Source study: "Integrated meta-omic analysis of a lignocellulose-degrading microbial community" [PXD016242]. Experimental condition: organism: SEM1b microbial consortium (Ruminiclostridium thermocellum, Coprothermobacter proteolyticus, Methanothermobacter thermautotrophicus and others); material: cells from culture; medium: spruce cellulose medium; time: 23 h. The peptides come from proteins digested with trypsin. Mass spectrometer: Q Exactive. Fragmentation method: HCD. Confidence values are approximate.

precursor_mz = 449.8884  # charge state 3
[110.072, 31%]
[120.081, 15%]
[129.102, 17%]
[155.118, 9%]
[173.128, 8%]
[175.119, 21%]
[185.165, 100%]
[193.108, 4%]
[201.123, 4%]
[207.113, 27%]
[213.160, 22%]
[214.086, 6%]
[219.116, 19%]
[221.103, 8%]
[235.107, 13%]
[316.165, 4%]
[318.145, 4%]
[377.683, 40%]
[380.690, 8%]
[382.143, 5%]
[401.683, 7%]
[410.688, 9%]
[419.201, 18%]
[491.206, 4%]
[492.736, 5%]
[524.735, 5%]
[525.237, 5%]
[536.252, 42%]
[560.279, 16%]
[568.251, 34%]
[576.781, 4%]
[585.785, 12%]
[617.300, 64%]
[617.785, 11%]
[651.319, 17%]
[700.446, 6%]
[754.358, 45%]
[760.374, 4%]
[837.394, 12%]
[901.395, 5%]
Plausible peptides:
1. IVSFM(ox)HGGAQER (secure)
Modified residues: oxidation on M5 | Molecular formula: C57H90N18O18S | Monoisotopic mass: 1346.6401 Da | Intensity explained: 77% | Bond coverage: 8 of 11 | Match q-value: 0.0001 | Protein match: Cysteine desulfurase IscS (iscS, A3DDC6) | Location: 223-234 | Protein's organism: Acetivibrio thermocellus
Peaks accounted for:
imm(H)	110.072
imm(F)	120.081
y1	175.119
a2	185.165
internal-SF-CO	207.113
b2	213.160
internal-SF	235.107
y7²⁺	377.683
internal-SFM(ox)	382.143
y9-CH4SO²⁺	492.736
y9²⁺	524.735
y9²⁺+i	525.237
y10-CH4SO²⁺	536.252
y5	560.279
y10²⁺	568.251
y11-CH4SO²⁺	585.785
y6	617.300
y11²⁺	617.785
y7	754.358
y8-CH4SO	837.394
y8	901.395